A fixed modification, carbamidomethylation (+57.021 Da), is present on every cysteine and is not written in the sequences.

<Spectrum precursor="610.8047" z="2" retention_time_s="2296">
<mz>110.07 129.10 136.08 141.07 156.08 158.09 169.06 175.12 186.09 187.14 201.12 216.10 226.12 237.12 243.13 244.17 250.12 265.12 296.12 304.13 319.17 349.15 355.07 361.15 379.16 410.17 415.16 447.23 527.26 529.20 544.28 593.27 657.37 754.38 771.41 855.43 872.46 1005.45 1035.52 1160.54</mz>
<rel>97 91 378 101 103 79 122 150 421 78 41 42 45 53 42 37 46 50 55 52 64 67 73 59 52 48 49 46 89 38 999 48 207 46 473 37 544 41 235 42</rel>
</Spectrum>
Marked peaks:
136.08: imm Y
158.09: a2
169.06: b2-NH3
175.12: y1
186.09: b2
216.10: TN internal
226.12: PQ internal
237.12: YT-CO internal
265.12: YT internal
319.17: y3
349.15: b3
361.15: NYT-H2O internal
379.16: NYT internal
447.23: y4
527.26: y5-NH3
544.28: y5
657.37: y6
754.38: y7-NH3
771.41: y7
855.43: y8-NH3
872.46: y8
1035.52: y9
Candidates, best first:
- ANYTNLPQGSR (99%)
Mods: none
Formula: C51H81N17O18
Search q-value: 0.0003
Neutral mass: 1219.595 Da
Specificity: one end was not made by the enzyme

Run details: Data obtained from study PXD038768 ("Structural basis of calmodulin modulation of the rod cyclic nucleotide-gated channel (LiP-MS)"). Species of origin: Bos taurus. Recorded for this sample: material: rod outer segment membranes. Protein digestion was performed with trypsin. Spectra were recorded on Orbitrap Exploris 480 using HCD fragmentation.